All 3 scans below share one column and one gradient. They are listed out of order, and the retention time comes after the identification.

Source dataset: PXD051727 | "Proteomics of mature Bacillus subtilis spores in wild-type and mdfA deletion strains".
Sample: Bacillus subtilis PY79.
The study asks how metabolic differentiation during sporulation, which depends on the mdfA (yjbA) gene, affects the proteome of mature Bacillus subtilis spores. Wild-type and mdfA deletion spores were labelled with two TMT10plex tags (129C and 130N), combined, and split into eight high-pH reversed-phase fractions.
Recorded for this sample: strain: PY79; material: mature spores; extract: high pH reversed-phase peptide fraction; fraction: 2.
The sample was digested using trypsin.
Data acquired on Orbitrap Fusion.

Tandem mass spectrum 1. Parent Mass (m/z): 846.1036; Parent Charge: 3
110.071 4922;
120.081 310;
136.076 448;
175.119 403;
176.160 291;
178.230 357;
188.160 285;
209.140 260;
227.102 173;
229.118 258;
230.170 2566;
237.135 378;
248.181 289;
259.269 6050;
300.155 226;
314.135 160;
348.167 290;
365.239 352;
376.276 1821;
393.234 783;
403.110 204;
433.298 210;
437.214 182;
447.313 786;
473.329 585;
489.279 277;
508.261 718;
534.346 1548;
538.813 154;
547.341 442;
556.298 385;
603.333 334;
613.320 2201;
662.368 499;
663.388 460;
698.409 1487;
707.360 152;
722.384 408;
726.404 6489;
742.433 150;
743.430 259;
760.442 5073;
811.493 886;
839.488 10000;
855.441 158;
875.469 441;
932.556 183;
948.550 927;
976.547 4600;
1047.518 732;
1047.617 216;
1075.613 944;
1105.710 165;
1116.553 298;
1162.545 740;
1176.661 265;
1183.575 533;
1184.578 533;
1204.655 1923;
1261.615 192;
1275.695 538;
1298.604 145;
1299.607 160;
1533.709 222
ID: (tmt)-YYGLLHVEAVN(deam)GDDPESAK(tmt) [very strong]
Fragment annotation: immonium H at 110.071, immonium Y at 136.076, internal HV-CO at 209.140, internal PE at 227.102, internal VE at 229.118, whole tag at 230.170, internal HV at 237.135, internal VEA at 300.155, internal PES at 314.135, a1 at 365.239, y1 at 376.276, b1 at 393.234, internal N(deam)GDD at 403.110, internal HVEA at 437.214, y2 at 447.313, y3 at 534.346, b2 at 556.298, b3 at 613.320, y4 at 663.388, a4 at 698.409, b4 at 726.404, y5-H2O at 742.433, y5 at 760.442, a5 at 811.493, b5 at 839.488, y6 at 875.469, a6 at 948.550, b6 at 976.547, y8 at 1047.518, a7 at 1047.617, b7 at 1075.613, y9 at 1162.545, a8 at 1176.661, b8 at 1204.655, y10 at 1261.615, b9 at 1275.695
RT (min): 70.0

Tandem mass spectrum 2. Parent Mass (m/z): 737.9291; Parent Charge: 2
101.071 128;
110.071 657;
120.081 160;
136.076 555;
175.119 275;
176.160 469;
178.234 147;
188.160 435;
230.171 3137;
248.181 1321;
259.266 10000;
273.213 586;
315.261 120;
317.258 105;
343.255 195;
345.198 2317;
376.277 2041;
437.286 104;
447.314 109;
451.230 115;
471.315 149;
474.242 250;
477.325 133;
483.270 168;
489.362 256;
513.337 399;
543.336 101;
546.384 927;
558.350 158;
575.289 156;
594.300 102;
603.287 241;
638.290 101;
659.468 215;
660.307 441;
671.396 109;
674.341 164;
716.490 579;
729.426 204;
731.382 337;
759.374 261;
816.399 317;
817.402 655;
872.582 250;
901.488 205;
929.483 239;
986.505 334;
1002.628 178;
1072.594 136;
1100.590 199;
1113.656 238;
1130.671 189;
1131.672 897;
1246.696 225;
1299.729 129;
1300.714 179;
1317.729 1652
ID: (tmt)-N(deam)EEGVGIGIK(tmt) [very strong]
Fragment annotation: whole tag at 230.171, b1 at 345.198, y1 at 376.277, b2 at 474.242, y2 at 489.362, y3 at 546.384, a3 at 575.289, b3 at 603.287, y4 at 659.468, b4 at 660.307, y5 at 716.490, precursor-NH3^2 at 729.426, a5 at 731.382, b5 at 759.374, b6 at 816.399, y7 at 872.582, a7 at 901.488, b7 at 929.483, b8 at 986.505, y9 at 1130.671
RT (min): 52.2

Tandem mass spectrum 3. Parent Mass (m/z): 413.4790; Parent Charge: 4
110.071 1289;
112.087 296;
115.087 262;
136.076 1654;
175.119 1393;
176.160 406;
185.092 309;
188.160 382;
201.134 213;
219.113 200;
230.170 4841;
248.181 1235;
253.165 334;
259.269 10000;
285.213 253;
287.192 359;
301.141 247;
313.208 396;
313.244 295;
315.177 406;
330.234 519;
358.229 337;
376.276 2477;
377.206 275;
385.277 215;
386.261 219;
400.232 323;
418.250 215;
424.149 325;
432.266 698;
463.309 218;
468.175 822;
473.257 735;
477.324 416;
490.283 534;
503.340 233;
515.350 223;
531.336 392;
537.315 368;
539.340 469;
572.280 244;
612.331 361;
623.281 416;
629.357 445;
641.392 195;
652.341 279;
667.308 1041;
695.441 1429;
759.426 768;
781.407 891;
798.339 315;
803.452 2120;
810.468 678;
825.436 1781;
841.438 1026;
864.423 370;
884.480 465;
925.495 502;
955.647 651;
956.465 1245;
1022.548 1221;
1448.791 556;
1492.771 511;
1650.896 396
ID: (tmt)-GADRPDDYK(tmt)R [very strong]
Fragment annotation: immonium R-NH3 at 112.087, immonium Y at 136.076, y1 at 175.119, whole tag at 230.170, b1 at 287.192, a2 at 330.234, b2 at 358.229, b3 at 473.257, y2-NH3 at 515.350, b4-NH3 at 612.331, b4 at 629.357, y3 at 695.441, y4 at 810.468, b6 at 841.438, y5 at 925.495, b7 at 956.465, y6 at 1022.548, precursor at 1650.896
RT (min): 16.0